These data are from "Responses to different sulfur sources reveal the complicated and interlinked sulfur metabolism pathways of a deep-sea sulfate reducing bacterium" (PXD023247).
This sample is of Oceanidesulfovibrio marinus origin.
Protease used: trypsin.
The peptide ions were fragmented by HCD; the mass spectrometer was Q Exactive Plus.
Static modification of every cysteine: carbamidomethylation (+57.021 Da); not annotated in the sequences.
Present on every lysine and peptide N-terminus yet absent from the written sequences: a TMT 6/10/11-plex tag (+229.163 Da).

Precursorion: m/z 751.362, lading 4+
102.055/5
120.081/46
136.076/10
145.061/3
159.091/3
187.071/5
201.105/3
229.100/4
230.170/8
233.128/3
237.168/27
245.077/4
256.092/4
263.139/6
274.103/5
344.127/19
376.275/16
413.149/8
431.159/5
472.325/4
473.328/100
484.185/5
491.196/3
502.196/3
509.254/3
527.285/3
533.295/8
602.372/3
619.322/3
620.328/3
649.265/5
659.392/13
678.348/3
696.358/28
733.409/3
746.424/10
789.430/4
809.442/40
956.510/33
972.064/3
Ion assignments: 473.328 is y2+, 120.081 is imm F, 809.442 is b5+, 956.510 is b6+, 696.358 is b4+, 237.168 is y2++, 344.127 is int(PMD), 376.275 is y1+, 659.392 is y4+, 136.076 is imm Y, 746.424 is y5+, 230.170 is tag ion, 533.295 is b3+, 102.055 is imm E, 274.103 is int(DSA), 187.071 is int(GE), 431.159 is int(PMDS), 649.265 is int(PMDSAF), 256.092 is int(DSA-H2O), 245.077 is int(DE), 229.100 is int(PM), 145.061 is int(SG), 502.196 is int(PMDSA), 602.372 is y3+, 201.105 is int(PM-CO), 678.348 is b4-H2O+, 491.196 is int(FPMD)
Interpretation: MATYIFPMDSAFYSGTDESGEPK
Probability: 90%
PTMs: only the fixed ones
Formula: C129[13C]8H202N26[15N]2O43S2
Theoretical neutral mass: 3001.4131 Da
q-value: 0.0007
Protein's organism: Oceanidesulfovibrio marinus
Specificity: one end was not made by the enzyme